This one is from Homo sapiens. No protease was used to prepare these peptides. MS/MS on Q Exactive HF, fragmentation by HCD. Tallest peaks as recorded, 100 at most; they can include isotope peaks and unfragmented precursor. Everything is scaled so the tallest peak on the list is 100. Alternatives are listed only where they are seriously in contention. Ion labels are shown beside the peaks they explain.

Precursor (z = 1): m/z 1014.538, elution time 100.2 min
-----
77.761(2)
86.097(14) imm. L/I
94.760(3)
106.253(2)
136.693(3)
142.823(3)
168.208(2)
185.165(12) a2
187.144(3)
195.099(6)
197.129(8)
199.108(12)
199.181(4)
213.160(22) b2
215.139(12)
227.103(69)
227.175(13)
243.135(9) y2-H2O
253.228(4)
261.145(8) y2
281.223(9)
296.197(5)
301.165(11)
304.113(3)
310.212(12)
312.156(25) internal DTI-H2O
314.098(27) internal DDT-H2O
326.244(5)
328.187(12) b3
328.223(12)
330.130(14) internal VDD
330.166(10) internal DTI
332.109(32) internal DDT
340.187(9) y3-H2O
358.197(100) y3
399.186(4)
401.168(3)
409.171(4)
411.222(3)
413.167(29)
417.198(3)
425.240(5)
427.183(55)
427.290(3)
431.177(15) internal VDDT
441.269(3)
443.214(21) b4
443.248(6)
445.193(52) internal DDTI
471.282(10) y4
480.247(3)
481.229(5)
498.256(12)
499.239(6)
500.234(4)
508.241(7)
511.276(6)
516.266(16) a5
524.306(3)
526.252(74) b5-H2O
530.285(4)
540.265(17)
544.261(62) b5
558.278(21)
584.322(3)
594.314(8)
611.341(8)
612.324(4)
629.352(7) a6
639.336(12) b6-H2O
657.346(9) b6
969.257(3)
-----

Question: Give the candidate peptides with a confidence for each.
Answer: {"IVDDTIPEI": "99%"}

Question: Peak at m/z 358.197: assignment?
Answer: m/z 358.197, ion y3, the last 3 residues (PEI), charge 1+.